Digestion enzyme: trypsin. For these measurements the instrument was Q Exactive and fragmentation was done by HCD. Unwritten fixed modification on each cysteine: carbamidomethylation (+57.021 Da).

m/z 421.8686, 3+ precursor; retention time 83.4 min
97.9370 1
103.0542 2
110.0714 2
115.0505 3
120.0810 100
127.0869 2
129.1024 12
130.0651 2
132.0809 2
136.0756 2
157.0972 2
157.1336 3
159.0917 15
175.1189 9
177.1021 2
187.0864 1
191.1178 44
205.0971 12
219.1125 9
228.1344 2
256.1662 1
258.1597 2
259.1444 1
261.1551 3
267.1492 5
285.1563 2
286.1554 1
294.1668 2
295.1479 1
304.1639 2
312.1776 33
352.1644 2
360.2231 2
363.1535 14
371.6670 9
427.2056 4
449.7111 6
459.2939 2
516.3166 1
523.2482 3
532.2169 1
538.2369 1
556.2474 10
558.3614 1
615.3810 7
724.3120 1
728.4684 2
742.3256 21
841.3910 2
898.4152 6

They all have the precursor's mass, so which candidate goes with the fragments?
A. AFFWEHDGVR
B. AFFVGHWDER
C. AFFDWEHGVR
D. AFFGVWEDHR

AFFGVWEDHR (D).

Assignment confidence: confident, 99%
Peaks accounted for: 110.07 immonium H, 120.08 immonium F, 129.10 internal-GV-CO, 157.10 internal-GV, 159.09 immonium W, 175.12 y1, 177.10 internal-FG-CO, 191.12 a2, 205.10 internal-FG, 219.11 b2, 258.16 internal-VW-CO, 286.16 internal-VW, 294.17 y2-H2O, 295.15 y2-NH3, 304.16 internal-FGV, 312.18 y2, 352.16 internal-FFG, 363.15 y5-NH3^2, 371.67 y5^2, 427.21 y3, 449.71 y7^2, 523.25 y8^2, 538.24 y4-H2O, 556.25 y4, 724.31 y5-H2O, 742.33 y5, 841.39 y6, 898.42 y7